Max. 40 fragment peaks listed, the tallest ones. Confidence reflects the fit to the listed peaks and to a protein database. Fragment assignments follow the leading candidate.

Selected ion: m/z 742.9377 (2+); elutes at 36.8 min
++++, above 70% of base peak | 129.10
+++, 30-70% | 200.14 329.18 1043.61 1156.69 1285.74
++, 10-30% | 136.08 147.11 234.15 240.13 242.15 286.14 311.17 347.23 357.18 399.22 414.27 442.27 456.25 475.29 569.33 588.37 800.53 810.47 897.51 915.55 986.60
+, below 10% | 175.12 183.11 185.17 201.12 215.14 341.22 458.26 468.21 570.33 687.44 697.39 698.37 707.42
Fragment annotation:
| m/z | ion |
|---|---|
| 129.10 | y1-H2O |
| 147.11 | y1 |
| 183.11 | b2-NH3 |
| 200.14 | b2 |
| 201.12 | int. IS |
| 234.15 | y2 |
| 242.15 | int. LQ |
| 311.17 | b3-H2O |
| 329.18 | b3 |
| 341.22 | int. VLQ |
| 347.23 | y3 |
| 357.18 | int. IGAD |
| 399.22 | int. ADLV |
| 414.27 | a4 |
| 442.27 | b4 |
| 458.26 | y4-NH3 |
| 475.29 | y4 |
| 570.33 | b6 |
| 588.37 | y5 |
| 687.44 | y6 |
| 707.42 | y13++ |
| 800.53 | y7 |
| 897.51 | b9 |
| 915.55 | y8 |
| 986.60 | y9 |
| 1043.61 | y10 |
| 1156.69 | y11 |
| 1285.74 | y12 |
Peptide call: AKEIGADLVLQISK (99%)
Theoretical neutral mass: 1483.8610 Da
Error: -0.1 ppm
Intensity explained: 82%
Bonds covered: 13 of 13
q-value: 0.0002
Source protein: Sorbitol dehydrogenase (SORD, Q00796)
Location: 213-226
Taxon: Homo sapiens
Neutral mass: 1483.861 Da
Stretches of unproven order: none

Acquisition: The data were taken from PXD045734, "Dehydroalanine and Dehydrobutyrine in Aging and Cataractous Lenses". Sample organism: Homo sapiens. The sample: material: lens fiber cells; extract: urea-insoluble fraction. Proteins were cut into peptides with trypsin. Instrument: Q Exactive, HCD.